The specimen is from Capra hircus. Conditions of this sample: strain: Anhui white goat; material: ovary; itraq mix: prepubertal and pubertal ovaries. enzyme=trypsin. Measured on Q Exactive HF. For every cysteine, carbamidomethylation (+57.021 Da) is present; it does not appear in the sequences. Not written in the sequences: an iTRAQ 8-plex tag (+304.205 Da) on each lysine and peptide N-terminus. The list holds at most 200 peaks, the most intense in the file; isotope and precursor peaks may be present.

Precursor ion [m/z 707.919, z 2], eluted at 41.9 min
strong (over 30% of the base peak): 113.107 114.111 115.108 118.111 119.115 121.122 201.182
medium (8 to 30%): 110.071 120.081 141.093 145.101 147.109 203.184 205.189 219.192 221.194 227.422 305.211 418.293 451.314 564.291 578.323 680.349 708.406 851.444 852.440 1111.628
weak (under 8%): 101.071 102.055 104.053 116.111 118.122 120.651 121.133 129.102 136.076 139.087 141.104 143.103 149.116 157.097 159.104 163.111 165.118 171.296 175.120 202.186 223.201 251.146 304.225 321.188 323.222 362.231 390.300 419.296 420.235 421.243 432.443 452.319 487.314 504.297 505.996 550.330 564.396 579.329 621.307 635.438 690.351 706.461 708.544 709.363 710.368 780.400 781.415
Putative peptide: LCMAALK
Chance of being right: 0.95
Intensity explained: 60%; Bonds covered: 5 of 6; Neutral mass: 1413.823 Da
Peak assignments:
mz,ion
104.053,imm. M
113.107,reporter
114.111,reporter
115.108,reporter
116.111,reporter
118.111,reporter
118.122,reporter
119.115,reporter
121.122,reporter
305.211,tag ion
390.300,a1+
418.293,b1+
419.296,b1+ 13C
451.314,y1+
452.319,y1+ 13C
550.330,a2+
564.396,y2+
578.323,b2+
579.329,b2+ 13C
635.438,y3+
780.400,b4+
851.444,b5+